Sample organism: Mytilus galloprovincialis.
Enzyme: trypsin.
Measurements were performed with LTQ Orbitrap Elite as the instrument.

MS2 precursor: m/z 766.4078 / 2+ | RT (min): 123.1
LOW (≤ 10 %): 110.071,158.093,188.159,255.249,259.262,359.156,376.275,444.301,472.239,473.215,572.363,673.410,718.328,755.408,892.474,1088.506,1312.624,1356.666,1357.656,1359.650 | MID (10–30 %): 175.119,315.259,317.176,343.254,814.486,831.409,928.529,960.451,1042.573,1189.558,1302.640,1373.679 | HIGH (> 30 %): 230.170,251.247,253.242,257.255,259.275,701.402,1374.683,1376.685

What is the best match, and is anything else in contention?
(+229.16)-LTQEINNWER
P(correct): 99%

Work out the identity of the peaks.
{"y(1)-NH3": 158.093, "y(1)": 175.119, "tag ion": 230.170, "a(1)": 315.259, "b(1)": 343.254, "TQE internal": 359.156, "b(2)": 444.301, "TQEI internal": 472.239, "y(3)-NH3": 473.215, "b(3)": 572.363, "a(4)": 673.410, "b(4)": 701.402, "y(5)": 718.328, "b(5)": 814.486, "y(6)": 831.409, "b(6)": 928.529, "y(7)": 960.451, "b(7)": 1042.573, "y(8)": 1088.506, "y(9)": 1189.558}

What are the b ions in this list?
b1, b2, b3, b4, b5, b6 and b7.

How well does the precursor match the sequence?
The error is +1.1 ppm relative to the theoretical m/z of 766.4069.